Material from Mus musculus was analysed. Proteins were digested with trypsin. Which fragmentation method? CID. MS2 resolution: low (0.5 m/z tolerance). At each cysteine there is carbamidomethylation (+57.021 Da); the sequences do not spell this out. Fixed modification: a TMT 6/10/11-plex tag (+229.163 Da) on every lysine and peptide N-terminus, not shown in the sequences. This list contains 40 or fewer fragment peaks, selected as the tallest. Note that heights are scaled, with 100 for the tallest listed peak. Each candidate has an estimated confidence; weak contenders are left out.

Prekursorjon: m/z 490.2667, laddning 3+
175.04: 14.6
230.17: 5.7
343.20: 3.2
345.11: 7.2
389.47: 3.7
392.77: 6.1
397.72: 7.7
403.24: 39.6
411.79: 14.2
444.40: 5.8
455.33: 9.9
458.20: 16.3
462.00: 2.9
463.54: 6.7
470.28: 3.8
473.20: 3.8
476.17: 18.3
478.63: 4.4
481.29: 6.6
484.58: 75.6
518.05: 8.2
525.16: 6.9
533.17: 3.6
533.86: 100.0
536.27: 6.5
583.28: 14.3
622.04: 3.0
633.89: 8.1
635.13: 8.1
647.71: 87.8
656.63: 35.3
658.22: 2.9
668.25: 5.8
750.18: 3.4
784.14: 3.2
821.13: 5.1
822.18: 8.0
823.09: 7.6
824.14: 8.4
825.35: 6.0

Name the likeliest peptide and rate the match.
RWIHEDVER
How sure: very strong

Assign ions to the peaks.
533.86 = b6²⁺ | 647.71 = b8²⁺ | 484.58 = precursor-H2O³⁺ | 403.24 = y3 | 476.17 = b5²⁺ | 175.04 = y1 | 583.28 = b7²⁺ | 411.79 = b4²⁺ | 518.05 = y4 | 392.77 = y6²⁺ | 668.25 = b3-NH3 | 343.20 = b3²⁺

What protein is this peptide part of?
Calumenin (Calu, O35887), residues 103 to 111.

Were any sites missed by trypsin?
1 found, after R1.

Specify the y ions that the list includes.
y1, y3, y4 and y6.

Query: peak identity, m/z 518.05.
Assignment for m/z 518.05: y4, i.e. the last 4 residues (DVER), charge 1+.